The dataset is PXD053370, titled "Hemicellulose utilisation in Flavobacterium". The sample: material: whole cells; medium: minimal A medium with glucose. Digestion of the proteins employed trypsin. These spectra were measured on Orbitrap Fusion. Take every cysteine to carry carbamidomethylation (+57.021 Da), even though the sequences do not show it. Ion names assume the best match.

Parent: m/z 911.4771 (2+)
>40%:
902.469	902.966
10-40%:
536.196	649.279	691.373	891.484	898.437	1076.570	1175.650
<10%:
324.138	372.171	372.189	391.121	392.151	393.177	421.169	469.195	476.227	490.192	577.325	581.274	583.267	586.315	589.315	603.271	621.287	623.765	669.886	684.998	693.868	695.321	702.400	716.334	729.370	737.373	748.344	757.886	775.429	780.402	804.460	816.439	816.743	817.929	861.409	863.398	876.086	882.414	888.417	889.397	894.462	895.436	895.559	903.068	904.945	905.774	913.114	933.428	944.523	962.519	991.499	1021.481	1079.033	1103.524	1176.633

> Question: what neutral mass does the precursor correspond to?
Evaluating 2 × (m/z − 1.00728) gives 1820.940 Da.

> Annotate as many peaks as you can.
| m/z | ion |
|---|---|
| 476.227 | y4 |
| 589.315 | y5 |
| 702.400 | y6 |
| 944.523 | y8 |
| 372.189 | b3 |
| 586.315 | b5 |
| 991.499 | b8 |
| 1103.524 | b9-NH3 |
| 729.370 | b12-H2O^2 |
| 902.469 | p-H2O^2 |
| 902.966 | p-NH3^2 |

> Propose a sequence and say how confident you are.
QKDLTEYLELLEEAK (confident, 99%)
Probably co-isolated: GSFEDIVNASINTTLSR (2+, m/z 912.46): b4 421.169, b5 536.196, y5 577.325, b6 649.279, y6 691.373, b7 748.344, y8 891.484, b9 933.428, y9 962.519